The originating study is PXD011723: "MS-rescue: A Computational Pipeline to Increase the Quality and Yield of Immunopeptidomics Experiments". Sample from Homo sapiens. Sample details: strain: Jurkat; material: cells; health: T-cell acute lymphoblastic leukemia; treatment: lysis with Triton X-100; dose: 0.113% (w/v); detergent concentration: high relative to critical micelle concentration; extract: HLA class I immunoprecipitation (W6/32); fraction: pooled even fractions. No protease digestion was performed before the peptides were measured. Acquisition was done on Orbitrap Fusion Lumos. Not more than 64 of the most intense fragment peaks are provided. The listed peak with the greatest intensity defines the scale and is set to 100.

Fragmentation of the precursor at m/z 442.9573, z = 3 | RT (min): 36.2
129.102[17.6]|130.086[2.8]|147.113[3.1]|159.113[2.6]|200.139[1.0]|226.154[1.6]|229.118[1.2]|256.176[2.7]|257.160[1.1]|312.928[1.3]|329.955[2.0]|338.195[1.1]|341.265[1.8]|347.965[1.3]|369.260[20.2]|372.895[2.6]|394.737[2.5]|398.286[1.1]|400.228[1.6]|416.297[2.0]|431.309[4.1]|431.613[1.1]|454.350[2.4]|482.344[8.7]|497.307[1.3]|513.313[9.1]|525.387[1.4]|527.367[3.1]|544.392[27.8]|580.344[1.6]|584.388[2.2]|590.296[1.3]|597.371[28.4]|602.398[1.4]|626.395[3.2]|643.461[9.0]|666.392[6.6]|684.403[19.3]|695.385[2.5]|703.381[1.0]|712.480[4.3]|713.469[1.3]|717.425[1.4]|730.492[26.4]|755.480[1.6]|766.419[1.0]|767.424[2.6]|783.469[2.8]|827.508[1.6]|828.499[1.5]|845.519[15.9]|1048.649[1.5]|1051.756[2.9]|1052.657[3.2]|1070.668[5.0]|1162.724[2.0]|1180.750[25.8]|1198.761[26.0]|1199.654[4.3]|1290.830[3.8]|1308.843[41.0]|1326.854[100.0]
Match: RVLIDSVLRKK
Est. probability: 0.99
Mods: none
Elemental formula: C59H111N19O15
Monoisotopic mass: 1325.8507 Da
Matched intensity: 72%
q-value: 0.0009
Protein: ATP-dependent RNA helicase DHX29 (DHX29, Q7Z478)
Location: 1333-1343
Order not shown by the fragments: R1-V2
Assignments:
147.11	y1+
431.31	y3+
544.39	y4+
643.46	y5+
730.49	y6+
845.52	y7+
256.18	b2+
369.26	b3+
482.34	b4+
597.37	b5+
684.40	b6+
783.47	b7+
1052.66	b9+
1180.75	b10+
129.10	y1-H2O+
130.09	y1-NH3+
527.37	y4-NH3+
712.48	y6-H2O+
713.47	y6-NH3+
827.51	y7-H2O+
828.50	y7-NH3+
580.34	b5-NH3+
666.39	b6-H2O+
341.27	a3+
454.35	a4+
755.48	a7+
1326.85	prec+
229.12	internal ID
398.29	internal LRK